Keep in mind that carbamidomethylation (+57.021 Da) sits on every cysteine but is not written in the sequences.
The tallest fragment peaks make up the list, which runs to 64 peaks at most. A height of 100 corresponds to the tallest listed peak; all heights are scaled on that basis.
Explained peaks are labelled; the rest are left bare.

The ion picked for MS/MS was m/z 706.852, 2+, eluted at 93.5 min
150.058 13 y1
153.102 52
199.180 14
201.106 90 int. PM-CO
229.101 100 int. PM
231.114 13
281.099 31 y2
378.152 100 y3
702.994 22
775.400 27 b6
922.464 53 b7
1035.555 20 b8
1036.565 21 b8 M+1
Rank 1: KIEFEQFLPMM (99%)
Mods: none | Elemental formula: C66H101N13O17S2 | Calculated monoisotopic mass: 1411.6880 Da | Explained intensity: 82% | Backbone bonds with an ion: 5 of 10 | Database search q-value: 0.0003 | Protein match: Myosin light chain 1/3, skeletal muscle isoform (Myl1, P05977) | Species: Mus musculus | Precursor neutral mass: 1411.689 Da | Order taken from the database: K1-Q6

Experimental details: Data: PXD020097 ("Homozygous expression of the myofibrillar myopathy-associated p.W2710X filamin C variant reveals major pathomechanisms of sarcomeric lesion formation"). Taxon: Mus musculus. Experimental condition: material: soleus muscle fiber sarcoplasm, laser-microdissected; extract: tryptic digest. The digesting enzyme was trypsin. Mass spectrometer: Q Exactive.